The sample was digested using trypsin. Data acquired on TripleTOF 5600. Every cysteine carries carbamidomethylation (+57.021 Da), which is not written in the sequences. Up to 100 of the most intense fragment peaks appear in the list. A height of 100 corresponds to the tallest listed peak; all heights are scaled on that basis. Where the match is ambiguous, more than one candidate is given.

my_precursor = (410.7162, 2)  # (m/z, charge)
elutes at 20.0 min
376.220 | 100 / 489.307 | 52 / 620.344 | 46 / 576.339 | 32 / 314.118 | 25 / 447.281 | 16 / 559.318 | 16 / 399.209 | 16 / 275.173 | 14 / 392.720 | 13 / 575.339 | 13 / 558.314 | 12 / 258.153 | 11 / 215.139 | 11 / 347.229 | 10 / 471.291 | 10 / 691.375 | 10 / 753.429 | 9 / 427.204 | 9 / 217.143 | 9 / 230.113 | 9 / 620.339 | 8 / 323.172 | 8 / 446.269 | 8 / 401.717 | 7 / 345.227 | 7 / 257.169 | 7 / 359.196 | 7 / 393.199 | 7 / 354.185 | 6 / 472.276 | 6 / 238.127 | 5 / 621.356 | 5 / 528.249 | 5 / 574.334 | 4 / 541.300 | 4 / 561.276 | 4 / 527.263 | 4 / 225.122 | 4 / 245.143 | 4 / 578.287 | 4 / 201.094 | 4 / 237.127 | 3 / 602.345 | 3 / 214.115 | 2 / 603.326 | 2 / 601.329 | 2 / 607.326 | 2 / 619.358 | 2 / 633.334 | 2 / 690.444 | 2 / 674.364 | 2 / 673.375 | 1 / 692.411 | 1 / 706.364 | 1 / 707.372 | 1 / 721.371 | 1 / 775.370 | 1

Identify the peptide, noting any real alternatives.
EAMLTQK
Reliability: confident, 99%
Alternative assignments: none found

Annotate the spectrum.
y3+ = 376.220 | y4+ = 489.307 | y5+ = 620.344 | b3-H2O+ = 314.118 | y2+ = 275.173 | internal-LT = 215.139 | y4-H2O+ = 471.291 | y6+ = 691.375 | b4-H2O+ = 427.204 | internal-TQ = 230.113 | p-H2O++ = 401.717 | y3-NH3+ = 359.196 | y4-NH3+ = 472.276 | b5-H2O+ = 528.249 | y5-NH3+ = 603.326 | y6-NH3+ = 674.364 | y6-H2O+ = 673.375

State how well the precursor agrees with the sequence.
By calculation the m/z is 410.7153, which means an error of +2.2 ppm.

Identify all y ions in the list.
y2, y3, y4, y5 and y6.